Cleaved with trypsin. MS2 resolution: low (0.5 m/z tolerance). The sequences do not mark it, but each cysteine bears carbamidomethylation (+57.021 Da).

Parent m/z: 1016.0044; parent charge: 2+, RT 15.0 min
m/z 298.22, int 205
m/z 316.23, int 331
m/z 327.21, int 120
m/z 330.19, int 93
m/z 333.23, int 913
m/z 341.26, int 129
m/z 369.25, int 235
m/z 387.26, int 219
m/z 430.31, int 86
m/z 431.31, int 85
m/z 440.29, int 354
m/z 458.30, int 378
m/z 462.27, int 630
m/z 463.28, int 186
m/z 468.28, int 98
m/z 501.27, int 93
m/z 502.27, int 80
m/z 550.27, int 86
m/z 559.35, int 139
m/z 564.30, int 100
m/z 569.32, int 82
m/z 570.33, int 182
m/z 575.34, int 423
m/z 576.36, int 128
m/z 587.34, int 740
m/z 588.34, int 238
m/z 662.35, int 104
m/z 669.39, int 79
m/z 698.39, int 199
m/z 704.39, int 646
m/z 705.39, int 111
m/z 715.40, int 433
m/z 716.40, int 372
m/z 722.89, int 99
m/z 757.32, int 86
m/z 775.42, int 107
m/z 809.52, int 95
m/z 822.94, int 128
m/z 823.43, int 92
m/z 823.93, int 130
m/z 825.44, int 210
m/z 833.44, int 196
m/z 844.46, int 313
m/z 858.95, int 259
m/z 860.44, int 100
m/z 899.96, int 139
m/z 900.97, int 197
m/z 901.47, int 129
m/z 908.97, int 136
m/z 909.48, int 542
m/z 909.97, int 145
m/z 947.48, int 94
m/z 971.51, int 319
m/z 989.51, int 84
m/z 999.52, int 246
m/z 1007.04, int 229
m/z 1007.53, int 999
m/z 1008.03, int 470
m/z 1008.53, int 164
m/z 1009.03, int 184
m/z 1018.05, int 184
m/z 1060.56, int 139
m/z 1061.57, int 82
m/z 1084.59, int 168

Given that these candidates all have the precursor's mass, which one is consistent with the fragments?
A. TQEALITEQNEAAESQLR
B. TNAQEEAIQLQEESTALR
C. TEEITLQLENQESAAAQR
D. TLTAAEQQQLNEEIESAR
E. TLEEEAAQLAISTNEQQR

TLTAAEQQQLNEEIESAR, labeled D. The b and y ion matches total 3 for A, 1 for B, 2 for C, 17 for D and 5 for E.

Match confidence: firm
Annotated peaks: y3 at 333.23 | b6 at 587.34 | y6 at 704.39 | y4 at 462.27 | b7 at 715.40 | y5 at 575.34 | b5 at 458.30 | b5-H2O at 440.29 | b3 at 316.23 | b9 at 971.51 | b6 M+1 at 588.34 | b4-H2O at 369.25 | parent-H2O 2+ at 1007.04 | b4 at 387.26 | b8-H2O at 825.44 | b3-H2O at 298.22 | b7-NH3 at 698.39 | y7 at 833.44 | y4 M+1 at 463.28 | b10 at 1084.59 | a6 at 559.35 | y9 at 1060.56 | y16 2+ at 908.97 | y5 M+1 at 576.36 | y14 2+ at 822.94 | y6 M+1 at 705.39 | y12 2+ at 722.89 | y8 at 947.48 | a5 at 430.31 | b6-H2O at 569.32 | y9 M+1 at 1061.57